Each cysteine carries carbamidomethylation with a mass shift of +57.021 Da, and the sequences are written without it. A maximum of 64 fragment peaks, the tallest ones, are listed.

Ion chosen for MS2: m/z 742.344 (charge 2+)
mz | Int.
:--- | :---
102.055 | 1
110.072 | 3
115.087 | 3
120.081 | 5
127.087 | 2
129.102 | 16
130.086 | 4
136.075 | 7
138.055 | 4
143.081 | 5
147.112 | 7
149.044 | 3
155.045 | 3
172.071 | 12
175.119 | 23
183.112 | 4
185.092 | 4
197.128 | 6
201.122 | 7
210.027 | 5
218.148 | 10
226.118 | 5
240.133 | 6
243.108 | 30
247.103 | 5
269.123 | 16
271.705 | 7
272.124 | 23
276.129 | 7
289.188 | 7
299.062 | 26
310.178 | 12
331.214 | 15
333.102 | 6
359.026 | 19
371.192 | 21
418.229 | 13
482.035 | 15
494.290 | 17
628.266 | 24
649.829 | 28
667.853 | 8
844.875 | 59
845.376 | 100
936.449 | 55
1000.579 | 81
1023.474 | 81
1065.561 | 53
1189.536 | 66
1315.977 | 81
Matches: {"GNAAFSAGNFEEAAK": "very high, 99%"}
Chemical formula: C64H94N18O23 | Theoretical neutral mass: 1482.6739 Da | Explained intensity: 27% | From protein: STI1 domain-containing protein (CHLRE_03g189950v5, A0A2K3DY96) | Position in protein: 10-24 | Species: Chlamydomonas reinhardtii | Residues whose order the peaks leave open: G1-N2, A4-F5, A7-E11
Peak assignments: 102.055 -> E immonium | 120.081 -> F immonium | 129.102 -> y1-H2O | 130.086 -> y1-NH3 | 147.112 -> y1 | 155.045 -> b2-NH3 | 172.071 -> b2 | 201.122 -> y2-NH3 | 218.148 -> y2 | 243.108 -> b3 | 272.124 -> EAA internal | 289.188 -> y3 | 418.229 -> y4 | 936.449 -> y9 | 1023.474 -> y10

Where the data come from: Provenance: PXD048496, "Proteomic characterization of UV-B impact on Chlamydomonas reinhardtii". Sample source (organism): Chlamydomonas reinhardtii. The sample: material: cells, membrane-enriched pellet; treatment: control (UV-B blocked); time: 16 h; medium: High Salt Medium. Peptides were produced with trypsin as the protease. Acquired on Q Exactive HF.